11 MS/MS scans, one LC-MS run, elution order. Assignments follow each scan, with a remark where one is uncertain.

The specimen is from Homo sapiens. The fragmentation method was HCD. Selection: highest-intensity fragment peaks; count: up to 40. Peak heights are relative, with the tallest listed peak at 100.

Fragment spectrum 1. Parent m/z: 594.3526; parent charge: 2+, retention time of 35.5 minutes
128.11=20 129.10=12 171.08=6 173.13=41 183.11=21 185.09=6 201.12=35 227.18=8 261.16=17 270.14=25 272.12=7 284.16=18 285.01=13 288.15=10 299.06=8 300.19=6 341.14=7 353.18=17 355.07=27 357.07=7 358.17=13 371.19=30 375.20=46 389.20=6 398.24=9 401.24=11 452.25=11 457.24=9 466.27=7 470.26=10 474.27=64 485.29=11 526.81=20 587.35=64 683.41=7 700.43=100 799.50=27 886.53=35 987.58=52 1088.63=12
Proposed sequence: VTTSVLIVNNK [99%]
Identified fragments: 129.10 y1-H2O | 173.13 a2 | 183.11 b2-H2O | 201.12 b2 | 227.18 int. LI | 261.16 y2 | 270.14 int. TSV-H2O | 284.16 b3-H2O | 288.15 int. TSV | 300.19 int. SVL | 358.17 y3-NH3 | 371.19 b4-H2O | 375.20 y3 | 389.20 b4 | 401.24 int. TSVL | 457.24 y4-NH3 | 470.26 b5-H2O | 474.27 y4 | 485.29 y9-H2O++ | 587.35 y5 | 683.41 y6-NH3 | 700.43 y6 | 799.50 y7 | 886.53 y8 | 987.58 y9 | 1088.63 y10

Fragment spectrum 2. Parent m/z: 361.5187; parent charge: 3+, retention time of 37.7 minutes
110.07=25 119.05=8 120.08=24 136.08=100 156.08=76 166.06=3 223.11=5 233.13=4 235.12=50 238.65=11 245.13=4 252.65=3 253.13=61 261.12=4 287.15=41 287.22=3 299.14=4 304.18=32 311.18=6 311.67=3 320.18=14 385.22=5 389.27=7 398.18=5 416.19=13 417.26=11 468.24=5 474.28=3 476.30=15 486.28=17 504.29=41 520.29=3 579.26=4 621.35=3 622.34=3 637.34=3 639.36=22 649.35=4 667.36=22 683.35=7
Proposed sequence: FRLSYYPH [99%]
Identified fragments: 110.07 Imm-H | 120.08 Imm-F | 136.08 Imm-Y | 156.08 y1 | 233.13 int. YP-CO | 235.12 y2-H2O | 252.65 b4++ | 253.13 y2 | 261.12 int. YP | 287.15 b2-NH3 | 304.18 b2 | 389.27 a3 | 398.18 y3-H2O | 416.19 y3 | 417.26 b3 | 468.24 y7++ | 476.30 a4 | 486.28 b4-H2O | 504.29 b4 | 520.29 int. RLSY | 579.26 y4 | 639.36 a5 | 649.35 b5-H2O | 667.36 b5

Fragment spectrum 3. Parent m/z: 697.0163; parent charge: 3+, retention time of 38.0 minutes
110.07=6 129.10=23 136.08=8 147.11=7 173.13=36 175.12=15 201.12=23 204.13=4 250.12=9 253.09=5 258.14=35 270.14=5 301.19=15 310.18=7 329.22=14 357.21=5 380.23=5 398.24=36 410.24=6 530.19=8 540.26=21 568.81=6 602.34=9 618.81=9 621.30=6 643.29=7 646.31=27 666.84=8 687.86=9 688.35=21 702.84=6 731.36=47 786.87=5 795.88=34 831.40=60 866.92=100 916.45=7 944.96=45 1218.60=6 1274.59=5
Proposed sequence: SLGVAAEGLPDQYADGEAARV [90%]
Identified fragments: 136.08 Imm-Y | 173.13 a2 | 201.12 b2 | 258.14 b3 | 329.22 a4 | 357.21 b4 | 410.24 b5-H2O | 540.26 y10++ | 646.31 y12++ | 702.84 y13++ | 731.36 y14++ | 786.87 y15-H2O++ | 795.88 y15++ | 831.40 y16++ | 866.92 y17++ | 916.45 y18++ | 944.96 y19++ | 1274.59 y12-NH3

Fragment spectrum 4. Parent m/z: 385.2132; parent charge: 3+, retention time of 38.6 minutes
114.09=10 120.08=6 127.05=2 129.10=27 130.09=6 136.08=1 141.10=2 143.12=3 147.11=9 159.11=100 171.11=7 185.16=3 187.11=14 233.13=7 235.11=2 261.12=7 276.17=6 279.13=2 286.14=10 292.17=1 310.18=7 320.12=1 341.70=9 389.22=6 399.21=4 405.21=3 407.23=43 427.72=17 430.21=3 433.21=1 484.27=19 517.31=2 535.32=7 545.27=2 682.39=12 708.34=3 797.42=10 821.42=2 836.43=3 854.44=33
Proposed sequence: SVLGDFKPYK [99%]
Identified fragments: 120.08 Imm-F | 129.10 y1-H2O | 130.09 y1-NH3 | 136.08 Imm-Y | 143.12 int. LG-CO | 147.11 y1 | 159.11 a2 | 171.11 int. LG | 187.11 b2 | 233.13 int. PY-CO | 261.12 int. PY | 276.17 int. FK | 286.14 int. LGD | 292.17 y2-H2O | 310.18 y2 | 320.12 int. GDF | 341.70 y5++ | 389.22 y3-H2O | 399.21 y6++ | 407.23 y3 | 427.72 y7++ | 433.21 int. LGDF | 484.27 y8++ | 517.31 y4-H2O | 535.32 y4 | 682.39 y5 | 797.42 y6 | 836.43 y7-H2O | 854.44 y7

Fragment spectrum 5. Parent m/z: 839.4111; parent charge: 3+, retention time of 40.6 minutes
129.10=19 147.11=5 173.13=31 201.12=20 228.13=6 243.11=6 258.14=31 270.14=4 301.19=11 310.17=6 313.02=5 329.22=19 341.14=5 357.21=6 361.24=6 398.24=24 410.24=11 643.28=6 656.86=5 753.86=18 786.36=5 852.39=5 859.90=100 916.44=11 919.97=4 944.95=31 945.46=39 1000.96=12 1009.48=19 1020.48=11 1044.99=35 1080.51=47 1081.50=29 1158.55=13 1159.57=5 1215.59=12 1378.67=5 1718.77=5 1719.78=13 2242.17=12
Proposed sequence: SLGVAAEGLPDQYADGEAARVWQL [90%]
Identified fragments: 173.13 a2 | 201.12 b2 | 258.14 b3 | 329.22 a4 | 341.14 int. PDQ | 357.21 b4 | 410.24 b5-H2O | 753.86 y13++ | 859.90 y15++ | 916.44 y16++ | 944.95 y17++ | 945.46 y17++ 13C | 1000.96 y18-NH3++ | 1009.48 y18++ | 1044.99 y19++ | 1080.51 y20++ | 1158.55 y22++ | 1215.59 y11 | 1378.67 y12 | 1718.77 y15

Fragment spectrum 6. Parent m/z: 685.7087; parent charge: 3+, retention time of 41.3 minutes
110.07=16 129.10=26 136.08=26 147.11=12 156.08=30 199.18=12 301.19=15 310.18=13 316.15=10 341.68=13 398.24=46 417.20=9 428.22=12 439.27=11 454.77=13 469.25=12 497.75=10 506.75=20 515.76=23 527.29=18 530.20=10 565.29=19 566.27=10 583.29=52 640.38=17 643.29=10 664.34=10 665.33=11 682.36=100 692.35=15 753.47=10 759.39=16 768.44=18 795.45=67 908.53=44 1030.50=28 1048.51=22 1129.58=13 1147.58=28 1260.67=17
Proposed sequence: SDLTKDVTTSVLIVNNKAH [99%]
Identified fragments: 110.07 Imm-H | 156.08 y1 | 316.15 b3 | 341.68 y6++ | 417.20 b4 | 428.22 int. NNKA | 454.77 y8++ | 469.25 y4 | 515.76 b10-H2O++ | 565.29 b11-H2O++ | 566.27 y5-NH3 | 583.29 y5 | 665.33 y6-NH3 | 682.36 y6 | 759.39 b7 | 795.45 y7 | 908.53 y8 | 1030.50 b10-H2O | 1048.51 b10 | 1129.58 b11-H2O | 1147.58 b11 | 1260.67 b12

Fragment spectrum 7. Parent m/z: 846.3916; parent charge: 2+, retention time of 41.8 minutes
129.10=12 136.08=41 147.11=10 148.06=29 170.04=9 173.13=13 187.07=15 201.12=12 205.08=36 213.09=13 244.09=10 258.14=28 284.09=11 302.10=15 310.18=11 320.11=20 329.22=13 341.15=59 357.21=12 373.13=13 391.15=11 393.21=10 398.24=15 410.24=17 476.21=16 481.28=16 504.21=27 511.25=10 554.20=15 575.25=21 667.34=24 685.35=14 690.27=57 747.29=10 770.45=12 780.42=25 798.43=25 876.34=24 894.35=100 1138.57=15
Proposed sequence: SLGVAAEGLPDQYADGE [99%]
Identified fragments: 136.08 Imm-Y | 148.06 y1 | 173.13 a2 | 187.07 y2-H2O | 201.12 b2 | 205.08 y2 | 213.09 int. PD | 244.09 int. DQ | 258.14 b3 | 302.10 y3-H2O | 320.11 y3 | 329.22 a4 | 341.15 int. PDQ | 357.21 b4 | 373.13 y4-H2O | 391.15 y4 | 410.24 b5-H2O | 481.28 b6-H2O | 504.21 int. PDQY | 554.20 y5 | 575.25 int. PDQYA | 667.34 b8-H2O | 685.35 b8 | 690.27 int. PDQYAD | 780.42 b9-H2O | 798.43 b9 | 876.34 y8-H2O | 894.35 y8 | 1138.57 b12

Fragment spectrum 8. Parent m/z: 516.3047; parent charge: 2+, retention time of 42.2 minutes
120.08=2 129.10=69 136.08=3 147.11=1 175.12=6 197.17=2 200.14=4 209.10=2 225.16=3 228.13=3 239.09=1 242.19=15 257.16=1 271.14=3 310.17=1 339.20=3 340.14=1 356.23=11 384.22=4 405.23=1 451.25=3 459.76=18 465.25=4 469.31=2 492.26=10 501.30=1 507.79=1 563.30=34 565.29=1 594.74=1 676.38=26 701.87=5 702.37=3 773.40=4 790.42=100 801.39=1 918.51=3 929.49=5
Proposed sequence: LKNIASMVR [99%]
Identified fragments: 175.12 y1 | 200.14 int. NI-CO | 225.16 b2-NH3 | 228.13 int. NI | 242.19 b2 | 257.16 y2-NH3 | 339.20 b3-NH3 | 356.23 b3 | 405.23 y3 | 451.25 y8-NH3++ | 459.76 y8++ | 469.31 b4 | 492.26 y4 | 507.79 parent-NH3++ | 563.30 y5 | 676.38 y6 | 773.40 y7-NH3 | 790.42 y7 | 918.51 y8

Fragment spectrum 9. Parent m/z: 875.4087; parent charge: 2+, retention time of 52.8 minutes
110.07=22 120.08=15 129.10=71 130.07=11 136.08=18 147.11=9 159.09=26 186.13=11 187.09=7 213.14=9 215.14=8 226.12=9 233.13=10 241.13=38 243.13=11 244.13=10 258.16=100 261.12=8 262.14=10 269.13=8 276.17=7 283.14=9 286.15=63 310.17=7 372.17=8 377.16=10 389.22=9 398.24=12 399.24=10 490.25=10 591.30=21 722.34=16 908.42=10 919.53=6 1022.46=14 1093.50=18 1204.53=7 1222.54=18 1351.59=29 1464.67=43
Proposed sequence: WVIEEANWMTLDKD [99%]
Identified fragments: 159.09 Imm-W | 215.14 int. TL | 243.13 int. IE | 244.13 y2-H2O | 258.16 a2 | 262.14 y2 | 286.15 b2 | 377.16 y3 | 399.24 b3 | 490.25 y4 | 591.30 y5 | 722.34 y6 | 908.42 y7 | 1022.46 y8 | 1093.50 y9 | 1204.53 y10-H2O | 1222.54 y10 | 1351.59 y11 | 1464.67 y12

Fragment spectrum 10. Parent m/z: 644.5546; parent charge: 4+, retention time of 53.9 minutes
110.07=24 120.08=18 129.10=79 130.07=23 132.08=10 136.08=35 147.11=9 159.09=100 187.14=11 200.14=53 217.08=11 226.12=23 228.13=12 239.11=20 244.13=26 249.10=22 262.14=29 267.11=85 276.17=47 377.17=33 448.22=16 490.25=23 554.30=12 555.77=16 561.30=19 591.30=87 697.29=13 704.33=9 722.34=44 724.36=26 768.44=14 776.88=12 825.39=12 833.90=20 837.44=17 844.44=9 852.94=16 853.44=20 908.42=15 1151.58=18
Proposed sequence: HEPAFDKWVIEEANWMTLDKD picked at isotope +1 [90%]
Identified fragments: 110.07 Imm-H | 120.08 Imm-F | 159.09 Imm-W | 239.11 a2 | 244.13 y2-H2O | 249.10 b2-H2O | 262.14 y2 | 267.11 b2 | 377.17 y3 | 490.25 y4 | 555.77 b9++ | 591.30 y5 | 697.29 b6 | 704.33 y6-H2O | 722.34 y6 | 776.88 b13++ | 825.39 b7 | 833.90 b14++ | 908.42 y7

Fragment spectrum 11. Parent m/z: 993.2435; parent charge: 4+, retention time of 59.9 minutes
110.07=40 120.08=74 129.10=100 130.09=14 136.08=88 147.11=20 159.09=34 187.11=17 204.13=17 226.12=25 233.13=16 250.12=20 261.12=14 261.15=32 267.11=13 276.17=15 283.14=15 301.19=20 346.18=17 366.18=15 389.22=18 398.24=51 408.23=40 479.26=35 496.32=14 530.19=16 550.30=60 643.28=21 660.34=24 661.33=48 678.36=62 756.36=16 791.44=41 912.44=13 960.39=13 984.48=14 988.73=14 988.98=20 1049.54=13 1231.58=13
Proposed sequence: (ac)-PGAGQDGSPGLSKFRLSYYPHC(cam)LASFTELLQAAFGGK [55%]
Identified fragments: 110.07 Imm-H | 120.08 Imm-F | 129.10 y1-H2O | 130.09 y1-NH3 | 136.08 Imm-Y | 147.11 y1 | 187.11 y2-NH3 | 204.13 y2 | 233.13 int. YP-CO | 250.12 b3-H2O | 261.12 int. YP | 261.15 y3 | 276.17 int. KF | 408.23 y4 | 479.26 y5 | 550.30 y6 | 661.33 y7-NH3 | 678.36 y7 | 791.44 y8 | 988.73 parent-H2O++++ | 988.98 parent-H2O++++ 13C